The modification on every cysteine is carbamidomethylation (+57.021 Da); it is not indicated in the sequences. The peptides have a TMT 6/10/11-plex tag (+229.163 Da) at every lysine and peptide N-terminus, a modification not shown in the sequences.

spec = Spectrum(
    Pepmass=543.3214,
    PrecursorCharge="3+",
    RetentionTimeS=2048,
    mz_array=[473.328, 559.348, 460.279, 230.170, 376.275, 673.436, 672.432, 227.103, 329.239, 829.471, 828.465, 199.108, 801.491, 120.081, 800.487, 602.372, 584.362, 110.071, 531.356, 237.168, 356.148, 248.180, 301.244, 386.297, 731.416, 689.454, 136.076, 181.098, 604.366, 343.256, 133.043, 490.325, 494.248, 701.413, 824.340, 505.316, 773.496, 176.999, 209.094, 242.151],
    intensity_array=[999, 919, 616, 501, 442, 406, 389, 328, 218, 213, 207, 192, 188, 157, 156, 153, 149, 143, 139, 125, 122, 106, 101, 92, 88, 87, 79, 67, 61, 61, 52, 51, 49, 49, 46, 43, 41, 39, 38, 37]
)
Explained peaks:
376.275 y(1)+
473.328 y(2)+
237.168 y(2)++
602.372 y(3)+
731.416 y(4)+
828.465 y(5)+
329.239 b(1)+
460.279 b(2)+
559.348 b(3)+
672.432 b(4)+
800.487 b(5)+
584.362 y(3)-H2O+
301.244 a(1)+
531.356 a(3)+
199.108 PE-CO internal
209.094 PE-H2O internal
227.103 PE internal
242.151 LQ internal
356.148 PEE internal
230.170 tag ion
829.471 y(5)+ isotope
Ranked matches:
1. VMVLQPEEPK (0.99)
Calculated monoisotopic mass: 1626.9421 Da | Error: +0.2 ppm | Intensity explained: 77% | Cleavages seen: 9 of 9 | Protein: Calsyntenin-1 (CLSTN1, O94985) | Position in protein: 645-654 | Cleavage: one end was not made by the enzyme | Stretches of unproven order: none

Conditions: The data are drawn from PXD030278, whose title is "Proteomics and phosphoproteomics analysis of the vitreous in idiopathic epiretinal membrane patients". The sample was prepared from Homo sapiens. The sample: material: vitreous humor. Proteins were subjected to digestion with trypsin. For these measurements the instrument was Orbitrap Exploris 480 and fragmentation was done by HCD.